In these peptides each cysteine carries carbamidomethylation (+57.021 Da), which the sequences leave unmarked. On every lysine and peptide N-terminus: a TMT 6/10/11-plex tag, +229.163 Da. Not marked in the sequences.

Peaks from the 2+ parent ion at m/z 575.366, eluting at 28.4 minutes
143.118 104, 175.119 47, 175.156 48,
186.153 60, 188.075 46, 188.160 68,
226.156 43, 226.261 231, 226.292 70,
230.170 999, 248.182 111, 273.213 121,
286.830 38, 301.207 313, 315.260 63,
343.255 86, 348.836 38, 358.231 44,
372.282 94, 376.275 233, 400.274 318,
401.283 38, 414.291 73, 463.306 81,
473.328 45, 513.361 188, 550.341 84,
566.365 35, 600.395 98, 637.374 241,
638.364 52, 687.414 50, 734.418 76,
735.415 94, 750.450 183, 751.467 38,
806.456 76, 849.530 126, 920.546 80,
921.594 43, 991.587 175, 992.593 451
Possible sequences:
  AVLSSSK	99%
Molecular formula: C45[13C]8H94N10[15N]2O15 | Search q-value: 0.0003 | Precursor neutral mass: 1148.717 Da | Order not fixed by the main ion series: none
Ion assignments: cleaved tag at 230.17 | a1 at 273.21 | b1 at 301.21 | a2 at 372.28 | y1 at 376.28 | b2 at 400.27 | y2 at 463.31 | b3 at 513.36 | y3 at 550.34 | precursor-H2O(2+) at 566.37 | b4 at 600.40 | y4 at 637.37 | b5 at 687.41 | y5 at 750.45 | y6 at 849.53

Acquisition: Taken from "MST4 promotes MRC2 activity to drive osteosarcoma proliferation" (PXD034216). Taxonomy: Homo sapiens. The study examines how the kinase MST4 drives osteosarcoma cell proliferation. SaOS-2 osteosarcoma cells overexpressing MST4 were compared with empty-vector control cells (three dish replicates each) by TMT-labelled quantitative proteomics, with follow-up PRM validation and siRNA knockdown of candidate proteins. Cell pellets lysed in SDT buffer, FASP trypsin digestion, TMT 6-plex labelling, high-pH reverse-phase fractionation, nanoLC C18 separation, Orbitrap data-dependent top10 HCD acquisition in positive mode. Experimental condition: strain: SaOS-2; material: osteosarcoma cells; tmt mix: MST4 overexpression and empty vector control, three replicates each. Peptides were produced with trypsin as the protease. Fragment spectra were generated by HCD and measured on Orbitrap Fusion.